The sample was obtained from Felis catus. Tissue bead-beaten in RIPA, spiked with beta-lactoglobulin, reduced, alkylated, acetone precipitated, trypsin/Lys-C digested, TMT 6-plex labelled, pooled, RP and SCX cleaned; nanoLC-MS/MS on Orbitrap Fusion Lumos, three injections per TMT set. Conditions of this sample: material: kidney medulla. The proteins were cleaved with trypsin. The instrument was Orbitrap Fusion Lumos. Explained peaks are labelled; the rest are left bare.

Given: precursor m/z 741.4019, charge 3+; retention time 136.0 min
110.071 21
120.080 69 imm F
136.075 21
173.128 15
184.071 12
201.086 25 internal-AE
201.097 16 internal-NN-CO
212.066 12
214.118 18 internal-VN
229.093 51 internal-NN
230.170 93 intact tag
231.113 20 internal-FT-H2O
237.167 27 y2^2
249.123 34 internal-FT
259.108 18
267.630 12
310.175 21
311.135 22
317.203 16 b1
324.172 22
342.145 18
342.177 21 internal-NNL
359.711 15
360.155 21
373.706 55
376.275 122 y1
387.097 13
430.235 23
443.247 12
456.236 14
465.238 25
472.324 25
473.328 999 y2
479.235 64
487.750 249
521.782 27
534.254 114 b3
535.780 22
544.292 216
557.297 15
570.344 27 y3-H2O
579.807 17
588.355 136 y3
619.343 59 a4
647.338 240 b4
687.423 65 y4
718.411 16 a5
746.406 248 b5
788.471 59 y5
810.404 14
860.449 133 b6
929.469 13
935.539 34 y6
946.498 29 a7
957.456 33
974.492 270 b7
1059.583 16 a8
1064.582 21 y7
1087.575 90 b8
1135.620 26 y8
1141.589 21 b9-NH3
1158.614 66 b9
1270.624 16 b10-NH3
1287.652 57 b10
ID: [TMT6plex]-SGC[Carbamidomethyl]IVNNLAEFTVDPK[TMT6plex] - almost certain, 99%
Modified residues: a TMT 6/10/11-plex tag on the N-terminus, carbamidomethylation on C3 and a TMT 6/10/11-plex tag on K16; Matched intensity: 75%; Bond coverage: 14 of 15; Organism: Felis catus; Neutral mass: 2221.184 Da; Residues whose order the peaks leave open: G2-C3